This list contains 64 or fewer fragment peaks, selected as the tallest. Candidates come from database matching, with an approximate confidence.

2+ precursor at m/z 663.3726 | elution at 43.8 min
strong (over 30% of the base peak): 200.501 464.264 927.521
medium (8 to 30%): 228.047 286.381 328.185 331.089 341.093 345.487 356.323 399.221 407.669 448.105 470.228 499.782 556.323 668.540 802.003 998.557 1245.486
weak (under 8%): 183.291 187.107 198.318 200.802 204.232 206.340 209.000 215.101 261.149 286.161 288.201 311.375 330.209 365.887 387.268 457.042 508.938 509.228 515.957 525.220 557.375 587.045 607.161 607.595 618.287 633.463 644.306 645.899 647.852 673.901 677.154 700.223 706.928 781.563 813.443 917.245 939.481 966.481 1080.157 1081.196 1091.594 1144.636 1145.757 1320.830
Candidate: DVIAPSDAGIVIR
Chance of being right: 99%
Mods: none
Formula: C58H100N16O19
Calculated mass: 1324.7351 Da
Precursor mass error: -3.3 ppm
Cleavages seen: 6 of 12
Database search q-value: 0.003
Residues the ladder does not order: D1-V2, P5-A8, G9-I10, I12-R13
Annotation:
* 187.11 = a2
* 215.10 = b2
* 288.20 = y2
* 328.19 = b3
* 387.27 = y3
* 399.22 = b4
* 464.26 = y9(2+)
* 499.78 = y10(2+)
* 556.32 = y11(2+)
* 557.38 = y5
* 813.44 = y8-17
* 927.52 = y9
* 939.48 = b10
* 998.56 = y10

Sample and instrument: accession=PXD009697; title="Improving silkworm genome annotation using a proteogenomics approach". The sample derives from Bombyx mori. Digested with trypsin. Instrument = LTQ Orbitrap.